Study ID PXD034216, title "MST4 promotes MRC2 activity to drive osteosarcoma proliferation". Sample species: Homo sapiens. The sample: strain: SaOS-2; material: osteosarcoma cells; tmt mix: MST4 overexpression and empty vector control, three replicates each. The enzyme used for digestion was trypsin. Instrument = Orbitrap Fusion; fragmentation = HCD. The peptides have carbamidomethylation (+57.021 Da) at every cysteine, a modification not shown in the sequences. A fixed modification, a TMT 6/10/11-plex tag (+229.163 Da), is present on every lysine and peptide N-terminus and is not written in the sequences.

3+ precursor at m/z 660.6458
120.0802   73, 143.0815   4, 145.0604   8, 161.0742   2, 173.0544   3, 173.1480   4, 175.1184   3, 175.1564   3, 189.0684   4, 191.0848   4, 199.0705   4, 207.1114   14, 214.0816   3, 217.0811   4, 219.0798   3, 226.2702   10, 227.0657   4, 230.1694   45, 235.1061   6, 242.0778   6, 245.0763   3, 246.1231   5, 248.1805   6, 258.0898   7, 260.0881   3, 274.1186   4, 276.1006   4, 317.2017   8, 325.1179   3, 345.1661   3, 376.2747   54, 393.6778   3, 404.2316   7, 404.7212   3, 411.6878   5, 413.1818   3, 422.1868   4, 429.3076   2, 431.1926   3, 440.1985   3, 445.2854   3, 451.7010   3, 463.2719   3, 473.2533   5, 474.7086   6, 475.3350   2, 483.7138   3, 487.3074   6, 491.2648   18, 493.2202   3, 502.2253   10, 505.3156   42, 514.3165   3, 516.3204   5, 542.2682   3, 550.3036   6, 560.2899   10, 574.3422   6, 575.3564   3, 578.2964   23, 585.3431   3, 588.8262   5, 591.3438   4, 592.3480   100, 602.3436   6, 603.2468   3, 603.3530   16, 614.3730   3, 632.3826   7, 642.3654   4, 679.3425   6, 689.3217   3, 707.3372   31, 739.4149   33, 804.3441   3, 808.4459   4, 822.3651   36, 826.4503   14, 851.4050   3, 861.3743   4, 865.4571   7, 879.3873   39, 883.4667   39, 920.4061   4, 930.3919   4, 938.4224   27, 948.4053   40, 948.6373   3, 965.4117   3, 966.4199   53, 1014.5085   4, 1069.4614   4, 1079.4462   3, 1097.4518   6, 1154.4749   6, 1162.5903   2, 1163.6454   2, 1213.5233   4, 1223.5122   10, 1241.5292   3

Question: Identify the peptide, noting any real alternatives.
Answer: SSSSEDGSMGSFSEK (firm, 99%)

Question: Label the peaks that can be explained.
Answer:
120.08 Imm-F
145.06 internal-GS
161.07 internal-MG-28
173.05 internal-DG
189.07 internal-MG
191.08 internal-SM-28
199.07 internal-SE-18
207.11 internal-SF-28
217.08 internal-SE
219.08 internal-SM
227.07 internal-ED-18
230.17 tag ion
235.11 internal-SF
242.08 internal-DGS-18
245.08 internal-ED
258.09 internal-GSM-18
260.09 internal-DGS
276.10 internal-GSM
317.20 b1
376.27 y1
404.23 b2
404.72 y5-18^2
463.27 a3
473.25 b3-18
487.31 y2-18
491.26 b3
505.32 y2
542.27 y8-18^2
550.30 a4
560.29 b4-18
574.34 y3-18
578.30 b4
592.35 y3
679.34 a5
689.32 b5-18
707.34 b5
739.41 y4
808.45 y5-18
822.37 b6
826.45 y5
861.37 b7-18
865.46 y6-18
879.39 b7
883.47 y6
938.42 a8
948.41 b8-18
966.42 b8
1014.51 y7
1069.46 a9
1079.45 b9-18
1097.45 b9
1154.47 b10
1223.51 b11-18

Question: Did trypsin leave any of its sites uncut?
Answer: Zero missed sites.

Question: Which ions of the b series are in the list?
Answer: b1, b2, b3, b4, b5, b6, b7, b8, b9 and b10.

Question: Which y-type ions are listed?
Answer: y1, y2, y3, y4, y5, y6 and y7.